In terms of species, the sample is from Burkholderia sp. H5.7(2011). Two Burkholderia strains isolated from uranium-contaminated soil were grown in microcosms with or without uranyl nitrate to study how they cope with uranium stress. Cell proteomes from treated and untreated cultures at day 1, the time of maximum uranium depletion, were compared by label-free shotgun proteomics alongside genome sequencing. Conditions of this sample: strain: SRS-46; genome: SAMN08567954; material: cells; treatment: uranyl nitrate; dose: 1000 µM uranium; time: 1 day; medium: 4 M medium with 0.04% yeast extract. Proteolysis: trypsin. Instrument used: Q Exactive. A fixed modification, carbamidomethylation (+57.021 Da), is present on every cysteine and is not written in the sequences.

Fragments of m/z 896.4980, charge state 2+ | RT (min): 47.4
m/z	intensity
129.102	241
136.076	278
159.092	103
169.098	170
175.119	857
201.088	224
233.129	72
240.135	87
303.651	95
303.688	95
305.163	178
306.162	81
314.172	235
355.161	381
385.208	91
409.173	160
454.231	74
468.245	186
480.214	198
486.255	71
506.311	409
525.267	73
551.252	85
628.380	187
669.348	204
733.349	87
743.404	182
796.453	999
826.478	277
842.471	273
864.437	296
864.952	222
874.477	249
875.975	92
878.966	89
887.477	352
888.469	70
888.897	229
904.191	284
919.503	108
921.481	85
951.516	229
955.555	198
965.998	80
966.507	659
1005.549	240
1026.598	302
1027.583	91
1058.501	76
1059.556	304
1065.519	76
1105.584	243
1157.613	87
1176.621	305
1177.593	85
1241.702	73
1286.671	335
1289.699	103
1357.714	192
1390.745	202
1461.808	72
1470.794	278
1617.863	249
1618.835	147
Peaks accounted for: 175.119 is y1, 506.311 is y4, 966.507 is y8, 796.453 is y14 2+, 201.088 is b2, 314.172 is b3, 385.208 is b4, 486.255 is b5, 826.478 is b8, 1286.671 is b12, 1357.714 is b13, 1470.794 is b14, 1617.863 is b15, 305.163 is y2-NH3, 1105.584 is y9-NH3, 1176.621 is y10-NH3, 1289.699 is y11-NH3, 1390.745 is y12-NH3, 468.245 is b5-H2O, 887.477 is precursor-H2O 2+, 136.076 is Y immonium
Candidates: {"AELATIARPYAEALFR": "99%"}
Molecular formula: C82H130N22O23
Precursor mass error: +7.5 ppm
Bonds covered: 9 of 15
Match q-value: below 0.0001
Precursor neutral mass: 1790.981 Da